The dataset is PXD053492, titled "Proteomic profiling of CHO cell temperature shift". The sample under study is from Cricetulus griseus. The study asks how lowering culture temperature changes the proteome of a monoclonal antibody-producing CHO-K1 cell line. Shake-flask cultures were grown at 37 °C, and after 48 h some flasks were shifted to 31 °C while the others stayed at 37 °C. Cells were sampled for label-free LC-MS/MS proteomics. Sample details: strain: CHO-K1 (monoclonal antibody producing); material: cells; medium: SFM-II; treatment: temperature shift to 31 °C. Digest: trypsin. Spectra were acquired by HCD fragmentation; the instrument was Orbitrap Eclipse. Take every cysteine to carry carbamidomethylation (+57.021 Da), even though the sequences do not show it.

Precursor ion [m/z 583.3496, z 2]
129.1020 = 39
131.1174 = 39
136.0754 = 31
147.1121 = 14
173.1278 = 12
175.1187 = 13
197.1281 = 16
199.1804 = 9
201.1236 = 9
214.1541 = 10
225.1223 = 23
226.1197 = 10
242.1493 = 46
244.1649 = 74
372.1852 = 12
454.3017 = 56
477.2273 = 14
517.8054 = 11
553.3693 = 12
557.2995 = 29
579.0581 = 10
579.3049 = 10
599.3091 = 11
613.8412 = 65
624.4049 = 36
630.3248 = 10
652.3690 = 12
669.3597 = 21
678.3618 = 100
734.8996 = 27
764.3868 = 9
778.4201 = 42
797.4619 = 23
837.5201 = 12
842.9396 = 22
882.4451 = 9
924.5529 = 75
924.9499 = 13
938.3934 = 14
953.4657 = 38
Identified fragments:
y(1) +K 147.1121
y(2) +P 244.1649
y(4) +PI 454.3017
y(5) +V 553.3693
y(6) +A 624.4049
y(8) +NV 837.5201
y(9) +S 924.5529
b(2) +LQ 242.1493
y(1)-H2O 129.1020
y(10)-H2O++ 517.8054
b(2)-NH3 225.1223
a(2) 214.1541
int. SNVA 372.1852
Sequence: LQSNVAVPIPK
How sure: very strong, 99%
Molecular formula: C53H92N14O15; Backbone bonds with an ion: 7 of 10; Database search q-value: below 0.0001; Observed mass: 1164.685 Da